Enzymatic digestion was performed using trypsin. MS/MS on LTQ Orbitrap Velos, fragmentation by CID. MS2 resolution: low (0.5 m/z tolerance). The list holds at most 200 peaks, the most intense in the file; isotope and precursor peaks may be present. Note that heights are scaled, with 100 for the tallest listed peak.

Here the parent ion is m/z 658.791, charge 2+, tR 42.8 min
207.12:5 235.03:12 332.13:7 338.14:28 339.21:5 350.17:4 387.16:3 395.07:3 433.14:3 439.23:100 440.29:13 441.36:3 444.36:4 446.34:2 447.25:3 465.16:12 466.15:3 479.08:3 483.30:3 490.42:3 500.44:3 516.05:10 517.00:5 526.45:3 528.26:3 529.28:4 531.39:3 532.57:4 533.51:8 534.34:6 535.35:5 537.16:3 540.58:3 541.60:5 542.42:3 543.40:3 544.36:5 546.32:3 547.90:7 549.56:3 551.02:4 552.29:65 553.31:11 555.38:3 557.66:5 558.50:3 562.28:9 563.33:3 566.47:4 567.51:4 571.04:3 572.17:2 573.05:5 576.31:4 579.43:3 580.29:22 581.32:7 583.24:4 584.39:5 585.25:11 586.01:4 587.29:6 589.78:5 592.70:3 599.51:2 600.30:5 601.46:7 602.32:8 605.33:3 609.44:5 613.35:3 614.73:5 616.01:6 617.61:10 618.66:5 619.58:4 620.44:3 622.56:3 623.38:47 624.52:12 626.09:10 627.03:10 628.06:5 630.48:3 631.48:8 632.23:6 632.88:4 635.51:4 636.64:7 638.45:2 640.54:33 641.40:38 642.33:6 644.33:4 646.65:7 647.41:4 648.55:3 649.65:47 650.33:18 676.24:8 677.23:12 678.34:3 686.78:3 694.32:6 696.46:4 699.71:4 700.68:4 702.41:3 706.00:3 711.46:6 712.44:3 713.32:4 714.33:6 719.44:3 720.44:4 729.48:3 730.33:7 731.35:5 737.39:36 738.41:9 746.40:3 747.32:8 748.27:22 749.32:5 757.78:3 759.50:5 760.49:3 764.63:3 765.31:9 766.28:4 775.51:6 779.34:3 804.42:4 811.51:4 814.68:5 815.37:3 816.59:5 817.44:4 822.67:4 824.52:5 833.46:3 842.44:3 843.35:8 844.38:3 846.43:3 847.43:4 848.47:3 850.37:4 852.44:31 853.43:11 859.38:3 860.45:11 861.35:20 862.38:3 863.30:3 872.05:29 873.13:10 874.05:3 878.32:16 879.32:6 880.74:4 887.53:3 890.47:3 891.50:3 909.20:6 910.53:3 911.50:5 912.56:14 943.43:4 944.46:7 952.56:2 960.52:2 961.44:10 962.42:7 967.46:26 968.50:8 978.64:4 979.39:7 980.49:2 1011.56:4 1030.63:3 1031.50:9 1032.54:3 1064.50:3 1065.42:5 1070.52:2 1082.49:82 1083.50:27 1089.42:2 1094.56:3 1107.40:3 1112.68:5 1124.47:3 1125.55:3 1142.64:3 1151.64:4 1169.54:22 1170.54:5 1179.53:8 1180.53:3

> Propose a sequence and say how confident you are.
FSDDDNALTYR, 99%

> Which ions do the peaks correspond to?
207.12 a2, 235.03 b2, 332.13 b3-H2O, 338.14 y2, 350.17 b3, 439.23 y3, 440.29 y3 iso1, 465.16 b4, 466.15 b4 iso1, 552.29 y4, 553.31 y4 iso1, 580.29 b5, 581.32 b5 iso1, 585.25 y10++, 605.33 y5-H2O, 623.38 y5, 624.52 y5 iso1, 649.65 parent-H2O++, 676.24 b6-H2O, 677.23 b6-NH3, 678.34 b6-NH3 iso1, 694.32 b6, 737.39 y6, 738.41 y6 iso1, 748.27 b7-NH3, 749.32 b7-NH3 iso1, 765.31 b7, 766.28 b7 iso1, 852.44 y7, 853.43 y7 iso1, 861.35 b8-NH3, 862.38 b8-NH3 iso1, 878.32 b8, 879.32 b8 iso1, 961.44 b9-H2O, 967.46 y8, 968.50 y8 iso1, 979.39 b9, 980.49 b9 iso1, 1064.50 y9-H2O, 1082.49 y9, 1083.50 y9 iso1, 1124.47 b10-H2O, 1169.54 y10, 1170.54 y10 iso1

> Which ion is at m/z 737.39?
m/z 737.39 is labelled y6, which refers to the last 6 residues (NALTYR), charge 1+.

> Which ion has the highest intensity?
Assignment for m/z 439.23: y3, i.e. the last 3 residues (TYR), charge 1+.

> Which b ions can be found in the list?
b2, b3, b4, b5, b6, b7, b8 and b9.